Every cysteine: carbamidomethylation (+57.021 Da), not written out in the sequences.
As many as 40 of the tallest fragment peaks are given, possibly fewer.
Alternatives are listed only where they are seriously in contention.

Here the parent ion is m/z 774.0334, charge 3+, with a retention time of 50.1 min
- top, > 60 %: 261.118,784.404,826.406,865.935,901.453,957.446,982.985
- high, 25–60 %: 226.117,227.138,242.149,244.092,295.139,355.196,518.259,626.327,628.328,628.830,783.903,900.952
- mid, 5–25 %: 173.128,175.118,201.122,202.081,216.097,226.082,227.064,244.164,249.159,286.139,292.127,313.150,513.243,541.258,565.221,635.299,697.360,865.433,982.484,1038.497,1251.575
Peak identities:
261.118 y2 +NQ
513.243 b4
626.327 b5 +I
697.360 b6 +A
826.406 b7 +E
957.446 b8 +M
635.299 b11^2+ +PQS
244.092 y2-NH3
1251.575 b11-H2O
295.139 int PQS-H2O
313.150 int PQS
541.258 int PQSID
Proposed sequence: FEVHIAEMPQSIDASQYINQ, 90%
Mods: none | Intensity explained: 32% | Bonds covered: 7 of 19 | Protein match: RNA helicase (TGGT1_216860, A0A125YNR1) | Location: 415-434 | Taxon: Toxoplasma gondii | Precursor neutral mass: 2319.078 Da

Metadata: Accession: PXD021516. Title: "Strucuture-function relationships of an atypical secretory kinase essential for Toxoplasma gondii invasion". Source organism: Toxoplasma gondii GT1. For digestion, trypsin was used. For these measurements the instrument was Q Exactive Plus.